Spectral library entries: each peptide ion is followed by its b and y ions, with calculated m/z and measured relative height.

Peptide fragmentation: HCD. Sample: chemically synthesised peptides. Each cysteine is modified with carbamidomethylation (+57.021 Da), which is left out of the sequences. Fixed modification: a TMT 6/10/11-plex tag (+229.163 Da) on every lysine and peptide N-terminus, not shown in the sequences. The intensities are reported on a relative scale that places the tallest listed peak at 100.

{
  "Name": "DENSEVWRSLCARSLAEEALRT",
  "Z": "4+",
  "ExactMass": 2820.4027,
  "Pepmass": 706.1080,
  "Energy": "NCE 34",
  "ions": [[460.288, 50, "y4"], [673.358, 100, "y17³⁺"], [745.034, 50, "b17³⁺"], [745.383, 100, "y19³⁺"], [788.048, 100, "b18³⁺"], [788.909, 50, "y14²⁺"], [789.410, 100, "y7"], [804.357, 100, "b5"], [811.727, 100, "b19³⁺"]]
}

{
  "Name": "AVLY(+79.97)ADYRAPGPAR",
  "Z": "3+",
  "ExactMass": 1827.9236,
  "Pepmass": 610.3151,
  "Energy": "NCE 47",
  "ions": [[175.119, 86, "y1"], [246.156, 5, "y2"], [249.145, 10, "y5²⁺"], [284.664, 1, "y6²⁺"], [301.207, 84, "b1"], [343.209, 13, "y3"], [362.714, 6, "y7²⁺"], [400.230, 19, "y4"], [400.276, 80, "b2"], [444.246, 100, "y8²⁺"], [497.283, 87, "y5"], [513.360, 65, "b3"], [568.320, 60, "y6"], [631.313, 9, "b8²⁺"], [666.831, 4, "b9²⁺"], [743.868, 4, "b11²⁺"], [756.389, 20, "b4"], [827.427, 10, "b5"], [887.485, 2, "y8"], [942.453, 23, "b6"], [1105.517, 3, "b7"]]
}

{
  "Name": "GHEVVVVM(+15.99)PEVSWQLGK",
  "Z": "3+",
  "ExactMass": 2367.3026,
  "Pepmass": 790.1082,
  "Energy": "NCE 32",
  "ions": [[277.150, 7, "b3²⁺"], [326.684, 39, "b4²⁺"], [376.219, 87, "b5²⁺"], [376.276, 19, "y1"], [424.251, 4, "b2"], [425.753, 78, "b6²⁺"], [433.297, 100, "y2"], [475.287, 36, "b7²⁺"], [546.381, 77, "y3"], [548.805, 47, "b8²⁺"], [553.293, 17, "b3"], [597.331, 1, "b9²⁺"], [636.861, 11, "y9²⁺"], [652.362, 31, "b4"], [661.852, 12, "b10²⁺"], [674.440, 51, "y4"], [710.379, 1, "y10²⁺"], [711.387, 6, "b11²⁺"], [751.430, 52, "b5"], [754.903, 4, "b12²⁺"], [850.498, 53, "b6"], [860.519, 29, "y5"], [947.551, 49, "y6"], [949.567, 51, "b7"], [1046.620, 16, "y7"], [1096.602, 44, "b8"], [1175.662, 2, "y8"], [1272.715, 38, "y9"], [1322.698, 2, "b10"], [1419.750, 2, "y10"], [1421.766, 3, "b11"], [1508.798, 1, "b12"]]
}

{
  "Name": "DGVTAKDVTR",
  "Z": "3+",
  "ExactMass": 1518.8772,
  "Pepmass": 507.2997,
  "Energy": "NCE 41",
  "ions": [[175.119, 70, "y1"], [276.167, 6, "y2"], [345.197, 19, "b1"], [375.235, 55, "y3"], [402.219, 18, "b2"], [424.264, 2, "y5²⁺"], [459.782, 6, "y6²⁺"], [490.262, 8, "y4"], [501.287, 29, "b3"], [510.306, 7, "y7²⁺"], [515.818, 15, "b6²⁺"], [559.840, 2, "y8²⁺"], [573.332, 100, "b7²⁺"], [588.351, 30, "y9²⁺"], [602.335, 11, "b4"], [622.866, 10, "b8²⁺"], [673.372, 26, "b5"], [918.557, 2, "y6"], [1019.605, 11, "y7"]]
}

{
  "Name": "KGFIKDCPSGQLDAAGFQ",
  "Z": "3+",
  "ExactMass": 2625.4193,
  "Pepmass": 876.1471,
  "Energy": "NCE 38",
  "ions": [[147.076, 100, "y1"], [294.145, 32, "y2"], [294.218, 3, "b1²⁺"], [351.166, 4, "y3"], [396.263, 4, "b3²⁺"], [422.203, 3, "y4"], [452.805, 2, "b4²⁺"], [587.428, 11, "b1"], [631.434, 10, "b5²⁺"], [644.450, 2, "b2"], [688.947, 70, "b6²⁺"], [768.962, 12, "b7²⁺"], [791.518, 5, "b3"], [817.489, 1, "b8²⁺"], [861.005, 6, "b9²⁺"], [889.516, 10, "b10²⁺"], [904.602, 3, "b4"], [953.545, 25, "b11²⁺"], [1010.087, 6, "b12²⁺"], [1067.600, 43, "b13²⁺"], [1103.119, 11, "b14²⁺"], [1138.637, 5, "b15²⁺"], [1167.148, 8, "b16²⁺"], [1376.887, 3, "b6"]]
}

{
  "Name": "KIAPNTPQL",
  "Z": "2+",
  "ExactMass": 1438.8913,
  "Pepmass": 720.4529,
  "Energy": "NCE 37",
  "ions": [[260.160, 18, "y2"], [357.213, 90, "y3"], [434.805, 6, "b4²⁺"], [458.261, 13, "y4"], [491.826, 88, "b5²⁺"], [542.350, 100, "b6²⁺"], [587.428, 53, "b1"], [590.876, 5, "b7²⁺"], [654.906, 28, "b8²⁺"], [669.357, 7, "y6"], [700.512, 36, "b2"], [740.394, 2, "y7"], [771.549, 71, "b3"], [868.602, 2, "b4"], [982.645, 40, "b5"], [1083.693, 34, "b6"]]
}

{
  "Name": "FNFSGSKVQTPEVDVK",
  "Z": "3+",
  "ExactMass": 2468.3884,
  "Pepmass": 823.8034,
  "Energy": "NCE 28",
  "ions": [[376.276, 20, "y1"], [377.239, 13, "b1"], [458.271, 8, "y6²⁺"], [475.344, 69, "y2"], [491.282, 7, "b2"], [508.795, 2, "y7²⁺"], [590.371, 9, "y3"], [613.850, 19, "b7²⁺"], [638.350, 5, "b3"], [663.385, 33, "b8²⁺"], [689.440, 9, "y4"], [725.382, 3, "b4"], [727.414, 53, "b9²⁺"], [777.938, 100, "b10²⁺"], [782.403, 2, "b5"], [800.987, 3, "y10²⁺"], [818.482, 61, "y5"], [844.503, 3, "y11²⁺"], [869.435, 2, "b6"], [873.014, 5, "y12²⁺"], [890.985, 15, "b12²⁺"], [915.535, 42, "y6"], [916.530, 21, "y13²⁺"], [990.064, 5, "y14²⁺"], [998.033, 51, "b14²⁺"], [1016.583, 11, "y7"], [1047.086, 12, "y15²⁺"], [1047.567, 12, "b15²⁺"], [1144.641, 4, "y8"], [1243.710, 2, "y9"]]
}